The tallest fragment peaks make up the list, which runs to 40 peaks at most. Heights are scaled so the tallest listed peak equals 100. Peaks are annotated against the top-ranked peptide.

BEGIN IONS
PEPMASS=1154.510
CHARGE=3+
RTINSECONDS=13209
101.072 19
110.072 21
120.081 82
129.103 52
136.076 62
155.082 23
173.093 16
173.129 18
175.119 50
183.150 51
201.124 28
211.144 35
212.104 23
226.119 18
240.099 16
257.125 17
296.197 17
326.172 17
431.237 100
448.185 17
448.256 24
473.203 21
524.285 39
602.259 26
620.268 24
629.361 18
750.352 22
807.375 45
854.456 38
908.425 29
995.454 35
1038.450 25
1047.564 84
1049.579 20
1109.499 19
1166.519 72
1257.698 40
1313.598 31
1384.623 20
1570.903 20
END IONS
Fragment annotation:
175.12: y(1)+ +R
431.24: y(4)+ +GQA
750.35: y(7)+ +GFD
807.38: y(8)+ +G
908.43: y(9)+ +T
995.45: y(10)+ +S
1109.50: y(11)+ +N
1166.52: y(12)+ +G
1313.60: y(13)+ +F
1384.62: y(14)+ +A
473.20: b(6)+
620.27: b(7)+ +F
602.26: b(7)-H2O+
101.07: a(2)+
155.08: PG internal
173.09: TA internal
257.13: QQ internal
448.19: FDGQ internal
120.08: immonium F
136.08: immonium Y
Candidates: {"GAGDTAFPGTGGFSATFDYQQAFGNSTGGFDGQAR selected as M+1": "90%"}
Chemical formula: C151H210N42O53
Matched intensity: 55%
Backbone bonds with an ion: 12 of 34
Source protein: RNA-binding protein 14 (RBM14, Q96PK6)
Residues: 169-203
Protein's organism: Homo sapiens
Stretches of unproven order: G1-A6, P8-Q21, G29-D31, G32-A34

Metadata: Sample origin: Homo sapiens. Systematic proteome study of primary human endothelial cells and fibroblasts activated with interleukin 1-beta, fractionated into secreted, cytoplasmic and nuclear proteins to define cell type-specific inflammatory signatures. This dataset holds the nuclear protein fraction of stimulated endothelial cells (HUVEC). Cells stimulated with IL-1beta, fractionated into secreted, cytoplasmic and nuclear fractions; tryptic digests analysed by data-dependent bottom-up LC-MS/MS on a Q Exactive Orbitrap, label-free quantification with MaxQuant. Sample details: strain: HUVEC (primary human umbilical vein endothelial cells); material: endothelial cells; treatment: interleukin 1-beta; extract: nuclear protein fraction; method: label-free DDA, Q Exactive. How were the ions fragmented? By HCD.